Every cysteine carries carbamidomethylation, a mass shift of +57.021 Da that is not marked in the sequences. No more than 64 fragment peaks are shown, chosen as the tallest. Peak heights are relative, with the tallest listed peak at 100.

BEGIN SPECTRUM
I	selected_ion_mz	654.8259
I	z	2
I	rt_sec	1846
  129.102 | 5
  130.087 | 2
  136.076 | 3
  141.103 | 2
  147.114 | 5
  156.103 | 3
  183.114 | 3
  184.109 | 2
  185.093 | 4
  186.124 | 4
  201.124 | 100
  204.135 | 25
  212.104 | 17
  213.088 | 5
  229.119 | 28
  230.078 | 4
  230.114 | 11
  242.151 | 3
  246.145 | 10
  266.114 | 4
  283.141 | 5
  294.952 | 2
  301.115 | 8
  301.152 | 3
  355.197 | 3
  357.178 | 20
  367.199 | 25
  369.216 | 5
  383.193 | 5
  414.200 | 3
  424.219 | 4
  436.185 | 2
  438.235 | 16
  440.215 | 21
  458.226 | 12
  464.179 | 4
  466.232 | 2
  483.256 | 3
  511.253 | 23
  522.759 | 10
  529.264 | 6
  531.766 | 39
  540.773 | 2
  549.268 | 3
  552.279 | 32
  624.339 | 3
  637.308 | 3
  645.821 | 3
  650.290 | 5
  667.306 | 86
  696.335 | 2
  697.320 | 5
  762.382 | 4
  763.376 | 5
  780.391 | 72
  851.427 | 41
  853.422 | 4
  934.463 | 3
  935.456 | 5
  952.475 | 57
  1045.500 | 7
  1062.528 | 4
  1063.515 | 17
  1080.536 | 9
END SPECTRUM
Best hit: DIQTALN[+0.9840]NAYGK (95%)
Formula: C56H89N15O21
Precursor neutral mass: 1307.637 Da
Residues the ladder does not order: D1-I2
Annotation: 129.102 is y1-H2O+; 130.087 is y1-NH3+; 136.076 is imm Y; 147.114 is y1+; 186.124 is y2-H2O+; 201.124 is a2+; 204.135 is y2+; 212.104 is QT-H2O internal; 229.119 is b2+; 230.078 is N[+0.9840]N internal; 230.114 is QT internal; 242.151 is IQ internal; 283.141 is QTA-H2O internal; 301.115 is N[+0.9840]NA internal; 301.152 is QTA internal; 357.178 is b3+; 367.199 is y3+; 414.200 is ALN[+0.9840]N internal; 438.235 is y4+; 440.215 is b4-H2O+; 458.226 is b4+; 464.179 is N[+0.9840]NAY internal; 511.253 is b5-H2O+; 529.264 is b5+; 531.766 is y10-H2O++; 540.773 is y10++; 552.279 is y5+; 624.339 is b6-H2O+; 645.821 is precursor-H2O++; 667.306 is y6+; 780.391 is y7+; 851.427 is y8+; 934.463 is y9-H2O+; 935.456 is y9-NH3+; 952.475 is y9+; 1062.528 is y10-H2O+; 1063.515 is y10-NH3+; 1080.536 is y10+

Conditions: Sample source (organism): Homo sapiens. Protein digestion was performed with trypsin. Peptide fragmentation: HCD.